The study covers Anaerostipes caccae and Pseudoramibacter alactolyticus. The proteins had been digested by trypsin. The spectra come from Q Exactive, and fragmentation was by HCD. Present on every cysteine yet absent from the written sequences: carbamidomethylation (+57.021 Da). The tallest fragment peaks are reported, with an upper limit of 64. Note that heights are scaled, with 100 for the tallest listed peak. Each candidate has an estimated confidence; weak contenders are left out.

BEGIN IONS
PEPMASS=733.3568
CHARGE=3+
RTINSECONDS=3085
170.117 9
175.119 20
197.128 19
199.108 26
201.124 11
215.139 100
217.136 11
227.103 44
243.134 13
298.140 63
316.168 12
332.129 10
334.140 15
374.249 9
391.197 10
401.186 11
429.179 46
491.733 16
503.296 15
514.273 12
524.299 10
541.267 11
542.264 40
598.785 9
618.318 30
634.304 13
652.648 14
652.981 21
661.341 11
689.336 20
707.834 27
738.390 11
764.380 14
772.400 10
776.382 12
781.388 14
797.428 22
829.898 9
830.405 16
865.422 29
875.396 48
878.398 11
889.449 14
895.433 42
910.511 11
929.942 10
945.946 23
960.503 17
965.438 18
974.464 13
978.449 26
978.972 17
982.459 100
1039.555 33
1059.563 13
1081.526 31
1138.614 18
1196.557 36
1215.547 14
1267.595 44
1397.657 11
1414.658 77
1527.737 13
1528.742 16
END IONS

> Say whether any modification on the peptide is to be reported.
No modification to report.

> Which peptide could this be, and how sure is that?
EIPEAMIFADVSNYDEAKR
Chance of being right: 99%
Not ruled out: -

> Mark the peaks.
  982.459 y8+
  215.139 a2+
  1414.658 y12+
  298.140 int(PEA)
  429.179 int(PEAM)
  227.103 int(PE)
  1267.595 y11+
  895.433 y7+
  542.264 int(PEAMI)
  1196.557 y10+
  1081.526 y9+
  618.318 y5+
  865.422 y15++
  707.834 y12++
  199.108 int(PE-CO)
  978.449 y17++
  652.981 y17+++ 13C
  689.336 int(PEAMIF)
  175.119 y1+
  965.438 y8-NH3+
  491.733 y8++
  830.405 y14++ 13C
  1528.742 y13+ 13C
  334.140 int(FAD)
  503.296 y4+
  781.388 y6+
  764.380 y13++
  652.648 y17+++
  1527.737 y13+
  634.304 y11++
  243.134 b2+
  316.168 int(AMI)
  541.267 y9++
  878.398 y7-NH3+
  1397.657 y12-NH3+
  929.942 y16++
  391.197 y6++
  332.129 int(EAM)
  598.785 y10++
  374.249 y3+
  829.898 y14++